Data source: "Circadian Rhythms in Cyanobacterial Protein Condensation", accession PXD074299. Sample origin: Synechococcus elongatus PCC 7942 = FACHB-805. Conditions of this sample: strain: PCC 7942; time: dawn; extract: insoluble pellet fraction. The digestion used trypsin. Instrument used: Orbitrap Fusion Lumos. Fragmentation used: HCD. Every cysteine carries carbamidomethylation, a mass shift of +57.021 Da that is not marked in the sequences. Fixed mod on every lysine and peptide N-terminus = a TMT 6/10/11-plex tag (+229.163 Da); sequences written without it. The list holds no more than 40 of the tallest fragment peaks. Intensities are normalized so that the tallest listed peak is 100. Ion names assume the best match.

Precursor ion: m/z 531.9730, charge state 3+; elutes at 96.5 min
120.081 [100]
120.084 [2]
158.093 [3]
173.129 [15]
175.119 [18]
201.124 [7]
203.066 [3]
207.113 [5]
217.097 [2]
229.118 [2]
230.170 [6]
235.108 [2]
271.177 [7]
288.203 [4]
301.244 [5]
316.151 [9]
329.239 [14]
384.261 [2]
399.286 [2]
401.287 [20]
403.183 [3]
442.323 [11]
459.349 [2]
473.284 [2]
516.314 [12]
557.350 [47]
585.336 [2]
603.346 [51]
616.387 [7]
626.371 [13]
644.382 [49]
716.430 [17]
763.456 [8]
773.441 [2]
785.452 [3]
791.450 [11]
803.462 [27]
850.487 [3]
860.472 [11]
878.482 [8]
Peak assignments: 175.119 [y1 +R]; 288.203 [y2 +L]; 401.287 [y3 +L]; 516.314 [y4 +D]; 603.346 [y5 +S]; 716.430 [y6 +L]; 803.462 [y7 +S]; 329.239 [b1 +V]; 442.323 [b2 +L]; 557.350 [b3 +D]; 644.382 [b4 +S]; 791.450 [b5 +F]; 878.482 [b6 +S]; 158.093 [y1-NH3]; 271.177 [y2-NH3]; 384.261 [y3-NH3]; 585.336 [y5-H2O]; 785.452 [y7-H2O]; 626.371 [b4-H2O]; 773.441 [b5-H2O]; 860.472 [b6-H2O]; 301.244 [a1]; 616.387 [a4]; 763.456 [a5]; 850.487 [a6]; 173.129 [internal SL-CO]; 201.124 [internal SL]; 203.066 [internal DS]; 207.113 [internal SF-CO]; 217.097 [internal SF-H2O]; 229.118 [internal LD]; 235.108 [internal SF]; 316.151 [internal LDS]; 403.183 [internal SLSD]; 120.081 [F immonium]; 230.170 [tag ion]
Match: VLDSFSLSDLLR, 99%
Formula: C69[13C]4H121N16[15N]O22 | Matched intensity: 98% | Cleavages seen: 11 of 11 | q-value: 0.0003 | Protein match: Type IV pilus assembly protein PilM (Synpcc7942_2453, Q31KD6) | Position in protein: 57-68 | Taxon: Synechococcus elongatus | Precursor neutral mass: 1592.897 Da | Stretches of unproven order: none